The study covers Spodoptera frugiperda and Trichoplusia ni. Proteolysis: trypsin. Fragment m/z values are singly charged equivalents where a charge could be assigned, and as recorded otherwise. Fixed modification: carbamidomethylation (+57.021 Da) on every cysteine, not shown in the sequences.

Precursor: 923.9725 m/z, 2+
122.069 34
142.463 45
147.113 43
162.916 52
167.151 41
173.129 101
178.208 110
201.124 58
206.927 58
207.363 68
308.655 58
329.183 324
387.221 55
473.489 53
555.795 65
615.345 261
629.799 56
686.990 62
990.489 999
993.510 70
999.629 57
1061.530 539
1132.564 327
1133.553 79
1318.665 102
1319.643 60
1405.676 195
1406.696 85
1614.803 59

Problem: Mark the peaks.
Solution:
  990.489 y9
  1061.530 y10
  1132.564 y11
  329.183 b3
  615.345 y6
  1405.676 y13
  173.129 a2
  201.124 b2
  147.113 y1

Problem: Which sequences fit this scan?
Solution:
1) TVQLSWAAPYDGNSPIK: 0.99

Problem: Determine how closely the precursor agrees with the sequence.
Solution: Using the theoretical m/z of 923.9703, one obtains an error of +2.3 ppm.

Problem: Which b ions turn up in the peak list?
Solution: b2 and b3.

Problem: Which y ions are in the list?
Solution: y1, y6, y9, y10, y11 and y13.